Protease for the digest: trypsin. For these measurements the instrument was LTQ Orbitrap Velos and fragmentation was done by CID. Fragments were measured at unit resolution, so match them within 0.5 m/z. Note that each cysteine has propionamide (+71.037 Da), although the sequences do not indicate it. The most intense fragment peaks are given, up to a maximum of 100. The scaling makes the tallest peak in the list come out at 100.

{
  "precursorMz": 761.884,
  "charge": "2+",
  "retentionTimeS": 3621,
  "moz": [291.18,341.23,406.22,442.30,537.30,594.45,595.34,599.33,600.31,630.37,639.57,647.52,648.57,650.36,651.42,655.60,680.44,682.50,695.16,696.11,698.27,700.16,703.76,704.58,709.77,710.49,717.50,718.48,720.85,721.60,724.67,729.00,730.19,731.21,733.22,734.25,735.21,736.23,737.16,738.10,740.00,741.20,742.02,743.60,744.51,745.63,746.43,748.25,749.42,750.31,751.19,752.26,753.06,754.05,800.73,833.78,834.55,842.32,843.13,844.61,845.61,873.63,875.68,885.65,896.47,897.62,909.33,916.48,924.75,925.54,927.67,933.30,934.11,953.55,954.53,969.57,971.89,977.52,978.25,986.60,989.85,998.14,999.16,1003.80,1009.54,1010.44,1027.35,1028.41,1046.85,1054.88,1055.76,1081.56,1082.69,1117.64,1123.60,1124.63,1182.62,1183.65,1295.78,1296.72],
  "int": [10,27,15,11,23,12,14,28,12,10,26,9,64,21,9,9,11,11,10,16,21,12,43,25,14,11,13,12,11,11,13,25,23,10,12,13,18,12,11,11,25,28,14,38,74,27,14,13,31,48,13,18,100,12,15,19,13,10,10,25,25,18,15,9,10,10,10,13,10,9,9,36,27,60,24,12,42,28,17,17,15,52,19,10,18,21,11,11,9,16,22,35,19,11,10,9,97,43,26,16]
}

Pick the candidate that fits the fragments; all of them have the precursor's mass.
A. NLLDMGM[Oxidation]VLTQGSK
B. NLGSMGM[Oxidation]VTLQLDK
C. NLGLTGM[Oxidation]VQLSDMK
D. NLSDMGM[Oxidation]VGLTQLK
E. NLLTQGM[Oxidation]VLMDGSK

Chosen: E (NLLTQGM[Oxidation]VLMDGSK). For the b and y ions, the match counts are 7 for A, 4 for B, 5 for C, 3 for D and 17 for E.

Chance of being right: 99%
Fragment matches: 291.18 y3, 341.23 b3, 406.22 y4, 442.30 b4, 537.30 y5, 648.57 y12^2, 650.36 y6, 651.42 y6+i, 749.42 y7, 753.06 parent-H2O^2, 896.47 y8, 953.55 y9, 954.53 y9+i, 969.57 b9-NH3, 986.60 b9, 1081.56 y10, 1082.69 y10+i, 1117.64 b10, 1182.62 y11, 1183.65 y11+i, 1295.78 y12, 1296.72 y12+i